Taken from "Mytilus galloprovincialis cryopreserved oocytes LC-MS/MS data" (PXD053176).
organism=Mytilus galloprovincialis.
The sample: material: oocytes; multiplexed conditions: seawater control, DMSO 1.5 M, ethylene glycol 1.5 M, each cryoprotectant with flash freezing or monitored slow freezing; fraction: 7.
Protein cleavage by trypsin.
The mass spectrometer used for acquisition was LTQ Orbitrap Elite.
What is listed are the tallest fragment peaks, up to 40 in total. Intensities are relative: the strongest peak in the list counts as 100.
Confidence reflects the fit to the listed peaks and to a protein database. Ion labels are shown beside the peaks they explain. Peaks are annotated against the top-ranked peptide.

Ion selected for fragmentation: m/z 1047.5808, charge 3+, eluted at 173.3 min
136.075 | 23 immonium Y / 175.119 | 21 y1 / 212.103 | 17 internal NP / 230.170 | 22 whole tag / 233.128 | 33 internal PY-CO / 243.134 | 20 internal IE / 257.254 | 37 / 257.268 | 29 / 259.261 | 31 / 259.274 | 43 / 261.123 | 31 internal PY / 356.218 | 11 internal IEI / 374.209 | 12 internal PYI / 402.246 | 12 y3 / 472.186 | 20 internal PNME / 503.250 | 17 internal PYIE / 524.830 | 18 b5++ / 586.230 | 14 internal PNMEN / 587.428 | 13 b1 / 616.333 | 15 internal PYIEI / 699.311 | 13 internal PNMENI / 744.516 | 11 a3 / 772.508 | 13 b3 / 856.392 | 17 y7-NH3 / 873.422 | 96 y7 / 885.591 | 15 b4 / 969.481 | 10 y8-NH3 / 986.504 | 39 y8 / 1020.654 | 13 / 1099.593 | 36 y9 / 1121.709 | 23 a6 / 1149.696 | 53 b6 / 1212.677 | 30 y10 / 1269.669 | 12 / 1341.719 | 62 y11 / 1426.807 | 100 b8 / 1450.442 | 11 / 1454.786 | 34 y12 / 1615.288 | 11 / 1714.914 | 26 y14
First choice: [TMT6plex]-K[TMT6plex]GQLYTYNPYIEIIIPNMENIR (confidence 99%)
Mass error: +1.9 ppm | Share of listed intensity explained: 82% | Bond coverage: 14 of 21 | Order not shown by the fragments: G2-Q3, Y7-N8, P9-Y10, P16-E19, N20-I21